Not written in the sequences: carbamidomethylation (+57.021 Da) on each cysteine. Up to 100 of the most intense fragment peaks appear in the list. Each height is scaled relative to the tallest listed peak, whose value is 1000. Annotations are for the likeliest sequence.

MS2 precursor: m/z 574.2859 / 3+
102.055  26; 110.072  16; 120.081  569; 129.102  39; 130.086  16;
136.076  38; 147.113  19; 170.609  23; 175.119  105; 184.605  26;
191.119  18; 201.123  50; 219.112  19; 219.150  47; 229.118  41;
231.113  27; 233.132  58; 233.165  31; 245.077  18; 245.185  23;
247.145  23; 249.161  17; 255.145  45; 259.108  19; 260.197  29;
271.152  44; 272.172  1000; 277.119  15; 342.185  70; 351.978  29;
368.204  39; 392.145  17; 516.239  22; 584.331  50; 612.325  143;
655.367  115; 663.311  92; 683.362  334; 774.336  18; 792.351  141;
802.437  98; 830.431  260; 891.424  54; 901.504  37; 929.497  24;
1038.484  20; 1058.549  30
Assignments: y1 +R 175.119, y2 +P 272.172, y4 +ED 516.239, y5 +F 663.311, y6 +E 792.351, y7 +V 891.424, y8 +F 1038.484, b3 +RGG 271.152, b4 +P 368.204, b4²⁺ 184.605, b5²⁺ +P 233.132, b6 +F 612.325, b7 +A 683.362, b7²⁺ 342.185, b8 +F 830.431, b9 +V 929.497, b10 +E 1058.549, y2-NH3 255.145, y6-H2O 774.336, a6 584.331, a7 655.367, a8 802.437, a9 901.504, FA-CO internal 191.119, VE-CO internal 201.123, FA internal 219.112, FV-CO internal 219.150, VE internal 229.118, ED internal 245.077, FV internal 247.145, EF-H2O internal 259.108, EF internal 277.119, FED internal 392.145, E immonium 102.055, F immonium 120.081
Possible sequences:
* RGGPPFAFVEFEDPR (confidence 0.99)
Modifications: none | Calculated monoisotopic mass: 1719.8369 Da | Mass error: -0.6 ppm | Share of listed intensity explained: 92% | Bond coverage: 11 of 14 | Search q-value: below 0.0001 | Organism: Homo sapiens | Measured neutral mass: 1719.836 Da

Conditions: The sample material stems from Homo sapiens. Sample details: strain: U2OS; material: cells. The protein sample was treated with trypsin for digestion. Data were collected on Q Exactive.